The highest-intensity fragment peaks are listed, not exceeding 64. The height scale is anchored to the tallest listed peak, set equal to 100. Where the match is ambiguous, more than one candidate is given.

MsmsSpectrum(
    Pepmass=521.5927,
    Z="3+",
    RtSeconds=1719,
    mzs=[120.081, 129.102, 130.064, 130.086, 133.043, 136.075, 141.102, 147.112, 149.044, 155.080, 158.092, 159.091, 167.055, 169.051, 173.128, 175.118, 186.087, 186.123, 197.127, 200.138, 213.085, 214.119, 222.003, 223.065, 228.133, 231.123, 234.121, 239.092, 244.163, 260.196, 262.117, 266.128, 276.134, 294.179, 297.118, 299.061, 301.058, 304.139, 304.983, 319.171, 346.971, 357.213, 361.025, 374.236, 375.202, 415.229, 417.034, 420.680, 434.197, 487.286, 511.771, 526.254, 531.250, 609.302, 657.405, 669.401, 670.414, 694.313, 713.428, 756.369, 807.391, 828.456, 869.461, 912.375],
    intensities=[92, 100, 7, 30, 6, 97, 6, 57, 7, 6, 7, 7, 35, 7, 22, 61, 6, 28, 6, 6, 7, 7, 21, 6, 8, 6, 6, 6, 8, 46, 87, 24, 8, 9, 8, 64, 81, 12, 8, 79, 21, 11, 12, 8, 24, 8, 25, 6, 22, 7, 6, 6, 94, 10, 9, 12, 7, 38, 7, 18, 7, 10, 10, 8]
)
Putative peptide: KHGQGTFIYPDGSR (99%)
Mods: none
Formula: C69H103N21O21
Monoisotopic mass: 1561.7637 Da
Precursor error: -4.8 ppm
Bonds covered: 7 of 13
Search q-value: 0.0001
Protein: Radial spoke head 1 homolog (Rsph1, Q8VIG3)
Organism: Mus musculus
Precursor neutral mass: 1561.756 Da
Peak labels:
120.08: immonium F
136.08: immonium Y
158.09: y1-NH3
175.12: y1
266.13: y5(2+)
319.17: y3
434.20: y4
531.25: y5
609.30: b6
694.31: y6
756.37: b7
807.39: y7
869.46: b8

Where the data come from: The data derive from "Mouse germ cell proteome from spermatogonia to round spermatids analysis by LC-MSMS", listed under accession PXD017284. Sample species: Mus musculus. Experimental condition: material: male germ cells; fraction: fraction 3. Protease used: trypsin. Measured on Q Exactive HF (HCD).